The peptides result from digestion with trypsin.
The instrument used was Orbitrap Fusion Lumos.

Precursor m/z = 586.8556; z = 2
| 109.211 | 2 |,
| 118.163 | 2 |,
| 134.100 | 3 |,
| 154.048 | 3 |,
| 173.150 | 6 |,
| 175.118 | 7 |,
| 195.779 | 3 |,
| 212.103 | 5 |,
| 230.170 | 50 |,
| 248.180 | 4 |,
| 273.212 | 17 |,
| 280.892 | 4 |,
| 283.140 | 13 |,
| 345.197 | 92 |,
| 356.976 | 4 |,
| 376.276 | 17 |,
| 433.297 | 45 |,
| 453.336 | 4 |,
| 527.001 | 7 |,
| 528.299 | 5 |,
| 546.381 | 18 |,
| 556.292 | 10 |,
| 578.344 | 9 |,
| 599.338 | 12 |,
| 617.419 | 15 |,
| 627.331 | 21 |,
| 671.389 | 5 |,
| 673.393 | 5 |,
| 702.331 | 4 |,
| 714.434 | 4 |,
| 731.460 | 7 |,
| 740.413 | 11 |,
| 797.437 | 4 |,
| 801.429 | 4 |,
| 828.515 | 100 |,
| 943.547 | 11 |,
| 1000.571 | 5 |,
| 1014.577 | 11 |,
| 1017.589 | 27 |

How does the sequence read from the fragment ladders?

The neutral mass of the precursor (m/z 586.8556, 2+) is 1171.697 Da.

y series, C-terminal end first, starting from the mass of water plus a proton (19.018):
y1 376.276: +357.258 = K(+229.16)
y2 433.297: +57.021 = G
y3 546.381: +113.084 = L/I
y4 617.419: +71.038 = A
y5 731.460: +114.041 = N
y6 828.515: +97.055 = P
From the final y ion to the whole peptide (MH+): 344.19 = D with the terminal +229.16

b ions: N-terminus first, starting mass one proton (1.007):
b1 345.197: +344.190 = D with the terminal +229.16
b3 556.292: +211.095 = maybe N + P; order not shown
b4 627.331: +71.039 = A
b5 740.413: +113.082 = L/I
b6 797.437: +57.024 = G
Last b -> MH+ - H2O (whole peptide): 357.26 = K(+229.16)

Peptide: [+229.1629]-DPNAIGK[+229.1629] | calculated mass: 1171.697 Da. Telling L from I takes more than these masses.

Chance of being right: 99%
Fragment annotation: 212.103 -> int(PN) | 230.170 -> intact tag | 283.140 -> int(PNA) | 345.197 -> b1 | 376.276 -> y1 | 433.297 -> y2 | 528.299 -> a3 | 546.381 -> y3 | 556.292 -> b3 | 578.344 -> p-NH3++ | 599.338 -> a4 | 617.419 -> y4 | 627.331 -> b4 | 714.434 -> y5-NH3 | 731.460 -> y5 | 740.413 -> b5 | 797.437 -> b6 | 828.515 -> y6